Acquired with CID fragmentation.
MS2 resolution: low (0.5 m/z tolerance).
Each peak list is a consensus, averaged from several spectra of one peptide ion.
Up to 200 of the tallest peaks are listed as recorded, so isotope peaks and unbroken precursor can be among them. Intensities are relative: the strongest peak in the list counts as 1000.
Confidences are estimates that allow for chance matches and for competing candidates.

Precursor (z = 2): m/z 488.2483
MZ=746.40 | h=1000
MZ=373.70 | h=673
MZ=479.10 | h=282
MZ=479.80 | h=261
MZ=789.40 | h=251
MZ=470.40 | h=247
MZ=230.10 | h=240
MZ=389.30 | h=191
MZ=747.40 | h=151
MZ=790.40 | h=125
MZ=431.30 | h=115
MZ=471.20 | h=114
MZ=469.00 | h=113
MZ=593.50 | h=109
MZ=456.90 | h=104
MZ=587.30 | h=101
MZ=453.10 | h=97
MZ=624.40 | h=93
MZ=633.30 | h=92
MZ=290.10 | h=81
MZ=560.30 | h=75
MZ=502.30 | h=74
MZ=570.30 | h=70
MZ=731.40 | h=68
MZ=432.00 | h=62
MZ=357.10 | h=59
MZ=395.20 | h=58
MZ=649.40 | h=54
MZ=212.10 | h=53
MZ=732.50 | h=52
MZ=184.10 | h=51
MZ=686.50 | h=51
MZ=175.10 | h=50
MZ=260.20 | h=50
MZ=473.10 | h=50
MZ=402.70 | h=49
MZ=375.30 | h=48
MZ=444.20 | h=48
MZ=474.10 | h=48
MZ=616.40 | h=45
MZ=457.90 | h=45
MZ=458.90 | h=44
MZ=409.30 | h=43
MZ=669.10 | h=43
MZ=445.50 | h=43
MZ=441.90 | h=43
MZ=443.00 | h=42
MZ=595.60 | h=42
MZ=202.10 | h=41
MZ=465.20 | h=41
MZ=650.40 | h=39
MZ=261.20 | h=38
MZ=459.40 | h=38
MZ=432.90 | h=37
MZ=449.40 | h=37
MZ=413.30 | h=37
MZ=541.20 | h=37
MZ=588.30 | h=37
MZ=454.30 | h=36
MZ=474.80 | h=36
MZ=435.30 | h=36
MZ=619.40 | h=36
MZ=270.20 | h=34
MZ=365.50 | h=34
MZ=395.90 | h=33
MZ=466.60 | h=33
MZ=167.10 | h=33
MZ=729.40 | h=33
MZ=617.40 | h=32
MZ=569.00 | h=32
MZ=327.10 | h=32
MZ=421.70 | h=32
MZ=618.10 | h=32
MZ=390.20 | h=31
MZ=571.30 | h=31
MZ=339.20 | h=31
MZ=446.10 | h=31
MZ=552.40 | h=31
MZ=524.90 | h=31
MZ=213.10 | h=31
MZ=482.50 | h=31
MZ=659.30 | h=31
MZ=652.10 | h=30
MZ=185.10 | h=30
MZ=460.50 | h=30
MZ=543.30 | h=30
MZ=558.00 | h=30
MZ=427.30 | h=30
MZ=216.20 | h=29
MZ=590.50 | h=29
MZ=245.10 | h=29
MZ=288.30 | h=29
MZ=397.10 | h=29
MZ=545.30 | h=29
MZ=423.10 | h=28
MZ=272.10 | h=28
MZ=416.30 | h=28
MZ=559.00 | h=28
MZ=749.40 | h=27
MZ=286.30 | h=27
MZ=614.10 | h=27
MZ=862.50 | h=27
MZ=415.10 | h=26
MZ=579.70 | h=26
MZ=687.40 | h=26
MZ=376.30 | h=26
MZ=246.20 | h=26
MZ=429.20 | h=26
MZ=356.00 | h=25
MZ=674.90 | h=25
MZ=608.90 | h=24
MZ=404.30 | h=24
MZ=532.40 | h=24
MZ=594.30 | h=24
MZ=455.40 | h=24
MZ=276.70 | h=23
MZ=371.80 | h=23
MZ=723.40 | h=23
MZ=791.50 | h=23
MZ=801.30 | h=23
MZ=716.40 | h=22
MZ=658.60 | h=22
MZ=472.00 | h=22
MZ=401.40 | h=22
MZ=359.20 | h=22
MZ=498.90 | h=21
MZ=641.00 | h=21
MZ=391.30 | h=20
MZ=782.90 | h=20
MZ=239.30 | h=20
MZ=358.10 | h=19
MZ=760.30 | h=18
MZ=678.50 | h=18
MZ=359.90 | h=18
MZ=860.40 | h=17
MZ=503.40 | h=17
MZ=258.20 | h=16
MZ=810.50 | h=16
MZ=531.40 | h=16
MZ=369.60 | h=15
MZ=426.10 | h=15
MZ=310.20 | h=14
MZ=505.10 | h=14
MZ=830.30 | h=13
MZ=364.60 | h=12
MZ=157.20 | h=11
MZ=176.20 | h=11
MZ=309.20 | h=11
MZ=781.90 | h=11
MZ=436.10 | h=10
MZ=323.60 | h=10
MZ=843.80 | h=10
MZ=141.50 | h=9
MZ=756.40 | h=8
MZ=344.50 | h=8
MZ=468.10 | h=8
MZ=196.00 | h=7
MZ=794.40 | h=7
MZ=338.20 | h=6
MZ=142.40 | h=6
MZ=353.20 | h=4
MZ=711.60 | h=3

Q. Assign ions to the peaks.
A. 175.10 is y1; 290.10 is y2; 389.30 is y3; 502.30 is y4; 649.40 is y5; 746.40 is y6; 373.70 is y6++; 431.30 is y7++; 230.10 is b2; 327.10 is b3; 587.30 is b5; 801.30 is b7; 212.10 is b2-H2O; 570.30 is b5-NH3; 202.10 is a2; 479.10 is p-H2O++; 390.20 is y3 isotope; 503.40 is y4 isotope; 571.30 is b5-NH3 isotope; 588.30 is b5 isotope; 747.40 is y6 isotope

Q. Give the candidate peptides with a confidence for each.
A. NDPFIVDR
Estimated probability: 99%

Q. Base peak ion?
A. The ion observed at m/z 746.40 is y6. It represents the last 6 residues (PFIVDR), charge 1+.

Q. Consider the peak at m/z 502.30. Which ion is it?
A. Assignment for m/z 502.30: y4, i.e. the last 4 residues (IVDR), charge 1+.